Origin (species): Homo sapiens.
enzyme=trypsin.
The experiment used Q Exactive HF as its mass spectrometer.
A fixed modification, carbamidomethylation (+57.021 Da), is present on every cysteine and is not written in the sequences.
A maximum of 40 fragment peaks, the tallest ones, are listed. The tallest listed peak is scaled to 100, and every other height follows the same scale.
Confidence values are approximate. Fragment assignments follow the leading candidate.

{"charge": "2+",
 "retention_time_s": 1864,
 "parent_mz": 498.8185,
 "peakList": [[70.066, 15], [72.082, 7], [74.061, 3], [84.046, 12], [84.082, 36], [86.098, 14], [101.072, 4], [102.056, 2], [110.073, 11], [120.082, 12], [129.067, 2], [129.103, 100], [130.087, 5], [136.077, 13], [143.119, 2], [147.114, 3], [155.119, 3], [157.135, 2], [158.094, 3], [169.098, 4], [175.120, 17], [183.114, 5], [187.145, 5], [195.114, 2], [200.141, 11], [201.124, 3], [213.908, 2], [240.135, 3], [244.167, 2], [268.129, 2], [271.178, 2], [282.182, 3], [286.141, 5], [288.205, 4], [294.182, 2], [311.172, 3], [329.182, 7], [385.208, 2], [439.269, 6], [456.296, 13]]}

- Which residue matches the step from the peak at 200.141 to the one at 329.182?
  Observed 129.041, residue mass 129.043, matched to glutamate (E).

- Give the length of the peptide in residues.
  Residue count: 9.

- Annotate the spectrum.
  175.120 y1; 288.205 y2; 456.296 y4; 200.141 b2; 329.182 b3; 158.094 y1-NH3; 271.178 y2-NH3; 439.269 y4-NH3; 183.114 b2-NH3; 311.172 b3-H2O; 282.182 int(LPA); 70.066 imm. P; 72.082 imm. V; 84.046 imm. E-H2O; 84.082 imm. K-NH3; 86.098 imm. L/I; 102.056 imm. E

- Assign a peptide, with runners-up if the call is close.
  AKEVLPAIR
Est. probability: 99%

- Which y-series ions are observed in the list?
  y1, y2 and y4.

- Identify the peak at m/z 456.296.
  The ion at m/z 456.296 is y4, corresponding to the last 4 residues (PAIR), charge 1+.